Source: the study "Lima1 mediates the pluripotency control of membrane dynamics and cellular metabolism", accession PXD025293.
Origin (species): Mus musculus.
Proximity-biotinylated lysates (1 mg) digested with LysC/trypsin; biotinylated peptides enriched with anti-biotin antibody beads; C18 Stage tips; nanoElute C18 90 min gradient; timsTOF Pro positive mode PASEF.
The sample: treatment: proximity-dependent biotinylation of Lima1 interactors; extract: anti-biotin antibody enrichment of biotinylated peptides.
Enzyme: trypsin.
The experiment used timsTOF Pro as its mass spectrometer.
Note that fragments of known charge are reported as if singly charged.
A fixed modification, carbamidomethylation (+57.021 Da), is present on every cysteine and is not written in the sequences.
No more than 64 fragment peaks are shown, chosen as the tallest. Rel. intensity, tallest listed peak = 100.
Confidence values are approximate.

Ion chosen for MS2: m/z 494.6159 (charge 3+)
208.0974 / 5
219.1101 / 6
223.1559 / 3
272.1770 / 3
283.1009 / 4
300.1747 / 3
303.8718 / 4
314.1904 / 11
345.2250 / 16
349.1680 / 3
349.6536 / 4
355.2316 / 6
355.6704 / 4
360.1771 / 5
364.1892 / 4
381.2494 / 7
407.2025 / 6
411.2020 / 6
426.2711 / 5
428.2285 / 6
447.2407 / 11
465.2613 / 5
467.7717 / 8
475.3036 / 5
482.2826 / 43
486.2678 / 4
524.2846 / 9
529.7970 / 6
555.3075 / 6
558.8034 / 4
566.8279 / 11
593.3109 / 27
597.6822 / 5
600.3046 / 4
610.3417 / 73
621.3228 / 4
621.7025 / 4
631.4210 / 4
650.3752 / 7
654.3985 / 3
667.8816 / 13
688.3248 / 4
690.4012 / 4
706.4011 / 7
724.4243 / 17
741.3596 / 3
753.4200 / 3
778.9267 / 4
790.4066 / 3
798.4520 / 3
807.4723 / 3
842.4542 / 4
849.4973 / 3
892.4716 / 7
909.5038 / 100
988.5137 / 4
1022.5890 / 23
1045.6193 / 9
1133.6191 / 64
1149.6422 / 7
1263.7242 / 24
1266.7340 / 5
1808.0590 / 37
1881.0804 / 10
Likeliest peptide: FALQLWLQHLGR
Match confidence: very high, 99%
Modified residues: none
Formula: C71H108N20O15
Intensity explained: 61%
Bonds covered: 7 of 11
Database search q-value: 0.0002
Source protein: m7GpppN-mRNA hydrolase NUDT17 (Nudt17, Q9CWD3)
Protein positions: 285-296
Species: Mus musculus
Marked peaks:
y3: 345.2250
y4: 482.2826
y5: 610.3417
y7: 909.5038
y8: 1022.5890
y10: 1263.7242
y11^2: 667.8816
b2: 219.1101
y4-17: 465.2613
y5-17: 593.3109
y6-17: 706.4011
y7-17: 892.4716
y9-17: 1133.6191
b3-18: 314.1904
LQL internal: 355.2316
ALQL internal: 426.2711
QLW internal: 428.2285